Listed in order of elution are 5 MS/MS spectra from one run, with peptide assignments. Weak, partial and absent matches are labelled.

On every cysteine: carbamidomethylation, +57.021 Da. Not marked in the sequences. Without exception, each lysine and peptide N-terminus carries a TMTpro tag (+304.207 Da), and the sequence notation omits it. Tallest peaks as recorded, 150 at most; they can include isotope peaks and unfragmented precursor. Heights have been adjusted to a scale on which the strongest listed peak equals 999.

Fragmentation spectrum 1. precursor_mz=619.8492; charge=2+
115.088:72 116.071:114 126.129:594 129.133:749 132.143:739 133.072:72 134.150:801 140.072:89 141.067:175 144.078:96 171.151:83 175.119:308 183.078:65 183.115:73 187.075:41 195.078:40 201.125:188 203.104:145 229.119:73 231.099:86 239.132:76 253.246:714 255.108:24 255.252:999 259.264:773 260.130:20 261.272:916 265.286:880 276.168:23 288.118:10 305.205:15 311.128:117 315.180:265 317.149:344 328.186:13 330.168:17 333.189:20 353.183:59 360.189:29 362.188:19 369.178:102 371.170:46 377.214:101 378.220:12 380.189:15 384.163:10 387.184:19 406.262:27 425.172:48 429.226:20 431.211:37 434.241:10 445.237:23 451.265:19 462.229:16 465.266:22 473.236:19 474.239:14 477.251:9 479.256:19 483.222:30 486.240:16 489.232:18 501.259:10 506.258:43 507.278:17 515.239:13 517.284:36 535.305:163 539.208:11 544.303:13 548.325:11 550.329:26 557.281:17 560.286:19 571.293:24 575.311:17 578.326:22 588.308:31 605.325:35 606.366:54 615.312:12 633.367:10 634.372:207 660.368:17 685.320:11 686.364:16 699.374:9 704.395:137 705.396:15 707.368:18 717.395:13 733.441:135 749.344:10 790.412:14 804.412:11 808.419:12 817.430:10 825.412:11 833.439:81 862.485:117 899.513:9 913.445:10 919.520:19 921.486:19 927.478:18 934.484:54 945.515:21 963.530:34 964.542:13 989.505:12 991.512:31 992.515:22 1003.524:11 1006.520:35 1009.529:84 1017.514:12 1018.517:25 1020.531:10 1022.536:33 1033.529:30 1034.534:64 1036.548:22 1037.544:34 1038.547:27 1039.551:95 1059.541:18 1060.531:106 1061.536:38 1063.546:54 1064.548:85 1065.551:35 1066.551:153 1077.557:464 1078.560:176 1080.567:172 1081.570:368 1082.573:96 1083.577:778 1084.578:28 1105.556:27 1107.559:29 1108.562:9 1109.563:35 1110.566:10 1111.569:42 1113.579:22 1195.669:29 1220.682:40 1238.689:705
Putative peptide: TEVVETTR
Conf.: 0.90
Runners-up: nothing close
Modified residues: only the fixed ones
Molecular formula: C46[13C]7H92N12[15N]2O19
Share of listed intensity explained: 31%
Bond coverage: 7 of 7
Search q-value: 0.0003
Ions assigned: reporter = 126.13, reporter = 129.13, reporter = 132.14, reporter = 134.15, y1 = 175.12, y2 = 276.17, y3-17 = 360.19, y3 = 377.21, y3 isotope = 378.22, b1 = 406.26, y4-17 = 489.23, y4 = 506.26, b2 = 535.31, y5 = 605.33, b3 = 634.37, y6 = 704.40, y6 isotope = 705.40, b4 = 733.44, y7 = 833.44, b5 = 862.49, b6-18 = 945.52, b6 = 963.53, b6 isotope = 964.54, prec = 1238.69

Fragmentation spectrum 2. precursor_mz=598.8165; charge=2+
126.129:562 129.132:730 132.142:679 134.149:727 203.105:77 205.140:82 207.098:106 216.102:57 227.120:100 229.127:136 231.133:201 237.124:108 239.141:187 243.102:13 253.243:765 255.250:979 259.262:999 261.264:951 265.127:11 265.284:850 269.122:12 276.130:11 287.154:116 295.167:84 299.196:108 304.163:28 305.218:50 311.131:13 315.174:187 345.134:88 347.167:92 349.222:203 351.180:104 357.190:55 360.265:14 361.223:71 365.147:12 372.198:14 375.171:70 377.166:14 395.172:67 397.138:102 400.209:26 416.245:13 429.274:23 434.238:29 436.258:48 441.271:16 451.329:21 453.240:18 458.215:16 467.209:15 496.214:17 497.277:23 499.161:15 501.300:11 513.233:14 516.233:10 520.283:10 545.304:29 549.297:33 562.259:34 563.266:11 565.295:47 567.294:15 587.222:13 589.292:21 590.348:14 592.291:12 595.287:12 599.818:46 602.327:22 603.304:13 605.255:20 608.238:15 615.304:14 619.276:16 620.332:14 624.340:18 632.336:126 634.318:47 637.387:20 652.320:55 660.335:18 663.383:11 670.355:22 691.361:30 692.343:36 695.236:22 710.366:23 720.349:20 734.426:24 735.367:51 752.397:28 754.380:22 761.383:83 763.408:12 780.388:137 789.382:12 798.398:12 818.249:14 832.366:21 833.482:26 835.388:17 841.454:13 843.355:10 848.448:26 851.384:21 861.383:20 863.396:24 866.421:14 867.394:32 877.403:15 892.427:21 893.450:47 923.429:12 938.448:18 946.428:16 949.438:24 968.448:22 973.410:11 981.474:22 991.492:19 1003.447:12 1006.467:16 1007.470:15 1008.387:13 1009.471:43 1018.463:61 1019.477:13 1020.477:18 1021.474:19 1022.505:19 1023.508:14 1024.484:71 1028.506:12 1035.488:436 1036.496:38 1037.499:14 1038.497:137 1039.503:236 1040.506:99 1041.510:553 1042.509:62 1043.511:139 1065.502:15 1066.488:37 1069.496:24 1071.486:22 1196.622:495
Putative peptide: MESQLER
Conf.: 0.90
Runners-up: nothing close
Modified residues: only the fixed ones
Molecular formula: C43[13C]7H86N12[15N]2O17S
Share of listed intensity explained: 27%
Bond coverage: 6 of 6
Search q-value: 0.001
Ions assigned: reporter = 126.13, reporter = 129.13, reporter = 132.14, reporter = 134.15, y2 = 304.16, b1 = 436.26, y4 = 545.30, b2 = 565.30, y5-17 = 615.30, a3 = 624.34, y5 = 632.34, b3-18 = 634.32, b3 = 652.32, a4 = 752.40, y6 = 761.38, b4 = 780.39, b6 = 1022.51, b6 isotope = 1023.51, prec = 1196.62

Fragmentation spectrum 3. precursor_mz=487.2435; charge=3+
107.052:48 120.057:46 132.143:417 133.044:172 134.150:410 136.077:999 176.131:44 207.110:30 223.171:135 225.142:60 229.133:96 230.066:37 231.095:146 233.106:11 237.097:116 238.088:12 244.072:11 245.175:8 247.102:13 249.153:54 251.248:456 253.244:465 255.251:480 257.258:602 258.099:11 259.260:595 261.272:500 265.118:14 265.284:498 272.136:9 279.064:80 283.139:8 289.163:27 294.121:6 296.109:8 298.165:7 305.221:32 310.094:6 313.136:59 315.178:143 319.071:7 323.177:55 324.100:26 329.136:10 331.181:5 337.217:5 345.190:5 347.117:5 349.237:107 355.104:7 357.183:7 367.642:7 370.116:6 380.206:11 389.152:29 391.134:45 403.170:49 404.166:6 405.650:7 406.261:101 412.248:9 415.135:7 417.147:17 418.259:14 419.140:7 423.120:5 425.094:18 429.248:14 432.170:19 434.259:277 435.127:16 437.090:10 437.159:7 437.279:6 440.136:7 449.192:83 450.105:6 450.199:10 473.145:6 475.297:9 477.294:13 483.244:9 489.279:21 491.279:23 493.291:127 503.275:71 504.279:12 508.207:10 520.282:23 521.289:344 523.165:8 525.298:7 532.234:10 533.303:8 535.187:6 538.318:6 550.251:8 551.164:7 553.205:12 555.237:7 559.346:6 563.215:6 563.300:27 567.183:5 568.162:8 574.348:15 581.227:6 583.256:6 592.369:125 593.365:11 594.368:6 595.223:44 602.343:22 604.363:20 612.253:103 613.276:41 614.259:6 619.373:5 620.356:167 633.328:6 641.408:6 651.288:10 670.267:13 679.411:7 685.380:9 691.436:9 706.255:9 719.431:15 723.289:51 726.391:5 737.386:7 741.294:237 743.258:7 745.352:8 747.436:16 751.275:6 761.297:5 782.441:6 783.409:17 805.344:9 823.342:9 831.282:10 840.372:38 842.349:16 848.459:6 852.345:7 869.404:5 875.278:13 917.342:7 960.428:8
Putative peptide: ESVVEYCNR
Conf.: 0.99
Runners-up: nothing close
Modified residues: only the fixed ones
Molecular formula: C55[13C]7H99N15[15N]2O21S
Share of listed intensity explained: 40%
Bond coverage: 7 of 8
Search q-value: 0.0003
Ions assigned: reporter = 132.14, imm. C(cam) = 133.04, reporter = 134.15, imm. Y = 136.08, y2-17 = 272.14, y2 = 289.16, a1 = 406.26, y3-17 = 432.17, b1 = 434.26, y3 = 449.19, y3 isotope = 450.20, a2 = 493.29, b2-18 = 503.28, b2-18 isotope = 504.28, b2 = 521.29, internal EYCN = 567.18, a3 = 592.37, y4-17 = 595.22, b3-18 = 602.34, y4 = 612.25, b3 = 620.36, a4 = 691.44, b4 = 719.43, y5-18 = 723.29, y5 = 741.29, y6-17 = 823.34, y6 = 840.37, b5 = 848.46

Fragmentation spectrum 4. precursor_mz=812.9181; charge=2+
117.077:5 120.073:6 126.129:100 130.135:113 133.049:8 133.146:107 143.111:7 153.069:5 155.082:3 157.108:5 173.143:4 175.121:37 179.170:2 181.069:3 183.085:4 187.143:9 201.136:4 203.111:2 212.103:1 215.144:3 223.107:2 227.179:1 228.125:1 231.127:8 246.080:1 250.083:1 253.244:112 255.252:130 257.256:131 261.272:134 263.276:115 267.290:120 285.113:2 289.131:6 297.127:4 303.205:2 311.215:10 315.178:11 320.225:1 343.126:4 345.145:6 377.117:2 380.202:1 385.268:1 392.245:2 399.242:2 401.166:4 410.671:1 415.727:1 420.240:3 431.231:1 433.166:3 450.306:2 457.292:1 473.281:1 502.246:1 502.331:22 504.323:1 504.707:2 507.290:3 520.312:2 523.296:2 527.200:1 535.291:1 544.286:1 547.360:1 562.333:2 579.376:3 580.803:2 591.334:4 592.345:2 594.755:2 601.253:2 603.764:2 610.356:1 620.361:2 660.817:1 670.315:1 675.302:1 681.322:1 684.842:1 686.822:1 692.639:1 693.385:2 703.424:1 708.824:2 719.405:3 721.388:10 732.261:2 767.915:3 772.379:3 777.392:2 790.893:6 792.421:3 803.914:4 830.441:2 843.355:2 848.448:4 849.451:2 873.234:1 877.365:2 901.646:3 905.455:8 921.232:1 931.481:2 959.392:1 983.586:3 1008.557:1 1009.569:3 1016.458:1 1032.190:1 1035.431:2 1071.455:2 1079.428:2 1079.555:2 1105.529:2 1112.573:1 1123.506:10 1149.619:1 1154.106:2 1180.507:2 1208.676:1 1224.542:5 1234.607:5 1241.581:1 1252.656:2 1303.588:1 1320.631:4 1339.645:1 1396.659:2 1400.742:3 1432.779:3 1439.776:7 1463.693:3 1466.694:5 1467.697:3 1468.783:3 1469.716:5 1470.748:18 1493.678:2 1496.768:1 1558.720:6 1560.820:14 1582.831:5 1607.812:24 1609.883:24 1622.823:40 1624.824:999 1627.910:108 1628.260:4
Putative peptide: SQAEQCDTLIR
Conf.: 0.60
Runners-up: something else (0.40)
Ions assigned: reporter = 126.13, reporter = 130.14, reporter = 133.15, y1-18 = 157.11, y1 = 175.12, y6-18^2+ = 380.20, b1 = 392.25, y4 = 502.33, b2 = 520.31, b3 = 591.33, y6 = 777.39, prec-18^2+ = 803.91, b5-18 = 830.44, b5 = 848.45, b5 isotope = 849.45, y7 = 905.46, y9 = 1105.53, b7 = 1123.51, b8 = 1224.54, b9-17 = 1320.63, prec = 1624.82

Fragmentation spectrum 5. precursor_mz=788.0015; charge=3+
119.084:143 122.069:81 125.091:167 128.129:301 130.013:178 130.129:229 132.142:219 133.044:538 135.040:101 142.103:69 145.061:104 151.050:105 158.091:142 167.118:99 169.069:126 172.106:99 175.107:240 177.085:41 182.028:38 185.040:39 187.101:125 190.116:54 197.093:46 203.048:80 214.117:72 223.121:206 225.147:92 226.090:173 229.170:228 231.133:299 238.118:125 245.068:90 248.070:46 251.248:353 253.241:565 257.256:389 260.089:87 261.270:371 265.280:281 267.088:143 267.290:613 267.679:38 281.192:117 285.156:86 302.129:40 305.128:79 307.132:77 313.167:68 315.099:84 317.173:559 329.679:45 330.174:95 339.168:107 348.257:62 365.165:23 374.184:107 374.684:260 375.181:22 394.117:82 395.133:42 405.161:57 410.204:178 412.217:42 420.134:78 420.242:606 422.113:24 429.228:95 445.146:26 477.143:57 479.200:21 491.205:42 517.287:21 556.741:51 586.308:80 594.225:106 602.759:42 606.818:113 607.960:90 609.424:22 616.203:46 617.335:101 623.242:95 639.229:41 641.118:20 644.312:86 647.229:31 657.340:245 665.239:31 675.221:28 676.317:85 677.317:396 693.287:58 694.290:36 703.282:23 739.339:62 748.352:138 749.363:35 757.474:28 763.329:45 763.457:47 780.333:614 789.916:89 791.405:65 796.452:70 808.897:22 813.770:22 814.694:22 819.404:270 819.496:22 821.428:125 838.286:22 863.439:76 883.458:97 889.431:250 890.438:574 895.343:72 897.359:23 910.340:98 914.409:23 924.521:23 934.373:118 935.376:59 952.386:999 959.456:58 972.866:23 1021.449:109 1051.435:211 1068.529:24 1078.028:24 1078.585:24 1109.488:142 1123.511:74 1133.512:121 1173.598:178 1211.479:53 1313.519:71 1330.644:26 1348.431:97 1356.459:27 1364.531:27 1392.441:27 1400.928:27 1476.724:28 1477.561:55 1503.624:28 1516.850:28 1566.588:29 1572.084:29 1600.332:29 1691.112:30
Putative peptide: DPCAAACTCVGDSVDCSGR
Conf.: 0.99
Runners-up: nothing close
Modified residues: only the fixed ones
Molecular formula: C84[13C]7H149N27[15N]2O36S4
Share of listed intensity explained: 34%
Bond coverage: 14 of 18
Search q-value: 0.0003
Ions assigned: reporter = 128.13, reporter = 130.13, reporter = 132.14, imm. C(cam) = 133.04, y1-17 = 158.09, internal AAA = 214.12, internal GDS = 260.09, b1 = 420.24, internal CTC = 422.11, y4 = 479.20, b2 = 517.29, y5 = 594.23, b3 = 677.32, y6 = 693.29, y6 isotope = 694.29, b4 = 748.35, y7 = 780.33, a5 = 791.41, b5 = 819.40, b6 = 890.44, y8 = 895.34, y9-18 = 934.37, y9-18 isotope = 935.38, y9 = 952.39, y10 = 1051.44, b8-18 = 1133.51, y11 = 1211.48

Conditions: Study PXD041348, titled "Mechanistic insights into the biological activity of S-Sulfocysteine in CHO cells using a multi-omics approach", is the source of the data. The sample is from Cricetulus griseus. The sample: run type: fraction series; strain: CHO-K1 GS; material: cells; extract: tryptic peptides, high pH reversed-phase fraction; fraction: fraction 1. Proteins were proteolysed with trypsin. Instrument | timsTOF Pro.